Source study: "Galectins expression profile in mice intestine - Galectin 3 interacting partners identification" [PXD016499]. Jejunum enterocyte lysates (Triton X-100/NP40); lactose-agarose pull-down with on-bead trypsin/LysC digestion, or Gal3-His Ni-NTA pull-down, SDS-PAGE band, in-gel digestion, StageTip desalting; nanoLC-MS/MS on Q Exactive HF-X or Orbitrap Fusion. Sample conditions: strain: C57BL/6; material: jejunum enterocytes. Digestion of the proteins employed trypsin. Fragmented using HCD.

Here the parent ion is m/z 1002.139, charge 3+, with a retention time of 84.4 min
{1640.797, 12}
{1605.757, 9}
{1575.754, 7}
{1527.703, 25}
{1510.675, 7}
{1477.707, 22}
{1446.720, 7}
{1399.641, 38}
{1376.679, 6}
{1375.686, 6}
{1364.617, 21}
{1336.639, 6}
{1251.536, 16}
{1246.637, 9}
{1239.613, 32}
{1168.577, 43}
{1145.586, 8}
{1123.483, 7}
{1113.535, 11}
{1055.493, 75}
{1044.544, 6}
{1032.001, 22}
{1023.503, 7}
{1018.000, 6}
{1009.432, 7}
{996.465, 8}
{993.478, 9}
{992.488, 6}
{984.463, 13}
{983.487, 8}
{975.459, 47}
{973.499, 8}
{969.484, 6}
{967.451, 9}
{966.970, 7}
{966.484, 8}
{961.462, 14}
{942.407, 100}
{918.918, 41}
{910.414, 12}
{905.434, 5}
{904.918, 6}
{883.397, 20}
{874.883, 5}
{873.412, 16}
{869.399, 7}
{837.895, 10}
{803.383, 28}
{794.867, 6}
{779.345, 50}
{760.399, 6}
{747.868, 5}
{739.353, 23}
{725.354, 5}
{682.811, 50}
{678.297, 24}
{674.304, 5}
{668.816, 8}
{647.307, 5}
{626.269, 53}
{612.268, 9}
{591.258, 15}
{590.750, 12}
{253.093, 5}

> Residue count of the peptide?
It has 26 residues.

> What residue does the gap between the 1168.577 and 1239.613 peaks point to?
The gap comes to 71.036. The residue that fits is alanine (A), residue mass 71.037.

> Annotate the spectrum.
942.407 = y8+; 1055.493 = y9+; 626.269 = b11++; 682.811 = b12++; 779.345 = y7+; 975.459 = b17++; 1168.577 = y10+; 918.918 = b16++; 1399.641 = y12+; 1239.613 = y11+; 803.383 = b14++; 1527.703 = y13+; 678.297 = y6+; 739.353 = b13++; 1032.001 = b18++; 1477.707 = b13+; 1364.617 = b12+; 883.397 = b15++; 1251.536 = b11+; 590.750 = b10++; 1640.797 = y14+; 1113.535 = b19++; 1605.757 = b14+; 996.465 = p-NH3+++; 1009.432 = b8+; 1123.483 = b9+; 1510.675 = y13-NH3+; 794.867 = b14-NH3++; 874.883 = b15-NH3++; 253.093 = b2+; 674.304 = b12-NH3++

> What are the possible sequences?
HDDRLNEENGALLQC[Carbamidomethyl]ALLYTSC[Carbamidomethyl]AGQR - 0.99

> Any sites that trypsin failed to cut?
Cleavage was missed after R4, for a total of 1.

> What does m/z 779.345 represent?
The peak at m/z 779.345 is y7+: the last 7 residues (TSCAGQR), charge 1+.

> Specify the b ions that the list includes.
b2, b8, b9, b10, b11, b12, b13, b14, b15, b16, b17, b18 and b19.

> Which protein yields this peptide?
SEC24 homolog C, COPII coat complex component (Sec24c, G3X972), residues 797 to 822.